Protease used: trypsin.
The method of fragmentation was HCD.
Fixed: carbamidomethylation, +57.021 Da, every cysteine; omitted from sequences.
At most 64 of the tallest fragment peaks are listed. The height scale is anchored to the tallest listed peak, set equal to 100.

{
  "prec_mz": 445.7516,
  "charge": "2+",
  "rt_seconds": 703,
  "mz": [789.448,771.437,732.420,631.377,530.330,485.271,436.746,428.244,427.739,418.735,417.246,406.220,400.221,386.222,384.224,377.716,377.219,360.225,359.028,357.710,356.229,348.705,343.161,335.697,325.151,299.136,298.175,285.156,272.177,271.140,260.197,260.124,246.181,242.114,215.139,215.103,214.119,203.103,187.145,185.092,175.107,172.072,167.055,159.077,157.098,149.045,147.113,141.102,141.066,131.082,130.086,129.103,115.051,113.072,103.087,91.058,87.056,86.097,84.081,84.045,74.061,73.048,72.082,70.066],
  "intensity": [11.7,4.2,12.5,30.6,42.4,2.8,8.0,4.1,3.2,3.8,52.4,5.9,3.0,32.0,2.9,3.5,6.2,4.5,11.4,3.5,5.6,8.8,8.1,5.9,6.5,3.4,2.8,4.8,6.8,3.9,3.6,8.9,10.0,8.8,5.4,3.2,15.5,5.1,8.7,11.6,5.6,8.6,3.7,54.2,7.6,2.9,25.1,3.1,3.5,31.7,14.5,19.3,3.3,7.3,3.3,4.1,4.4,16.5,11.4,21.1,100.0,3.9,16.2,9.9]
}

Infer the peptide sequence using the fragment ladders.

Precursor m/z = 445.7516, charge = 2+, neutral mass = 889.489 Da.

Here is the y series, read from the C-terminus and starting from water plus a proton (19.018):
y1 147.113: +128.095 = K
y2 246.181: +99.068 = V
y3 360.225: +114.044 = N
y4 417.246: +57.021 = G
y5 530.330: +113.084 = L/I
y6 631.377: +101.047 = T
y7 732.420: +101.043 = T
y8 789.448: +57.028 = G
MH+ exceeds the last y ion by 101.05, corresponding to T

The b series goes from the N-terminus, and its starting value is a proton (1.007):
b2 159.077: +158.070 = perhaps A + S, or G + T (order unknown)
b3 260.124: +101.047 = T

With a calculated mass of 889.487 Da, TGTTIGNVK is the matched peptide. The mass differences alone cannot distinguish L from I.

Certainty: 99%
Peak annotations: Imm-V at 72.082; a1 at 74.061; Imm-K-NH3 at 84.081; Imm-L/I at 86.097; Imm-N at 87.056; y1-H2O at 129.103; y1-NH3 at 130.086; a2 at 131.082; b2-H2O at 141.066; y1 at 147.113; b2 at 159.077; int. GN at 172.072; int. TT-CO at 175.107; int. TT-H2O at 185.092; int. TI-CO at 187.145; int. TT at 203.103; int. NV at 214.119; int. TI at 215.139; b3-H2O at 242.114; y2 at 246.181; b3 at 260.124; int. GNV at 271.140; int. IGN at 285.156; b4-H2O at 343.161; y7-H2O++ at 357.710; y3 at 360.225; int. IGNV at 384.224; y8-H2O++ at 386.222; y4-NH3 at 400.221; y4 at 417.246; p-H2O++ at 436.746; y5 at 530.330; y6 at 631.377; y7 at 732.420; y8-H2O at 771.437; y8 at 789.448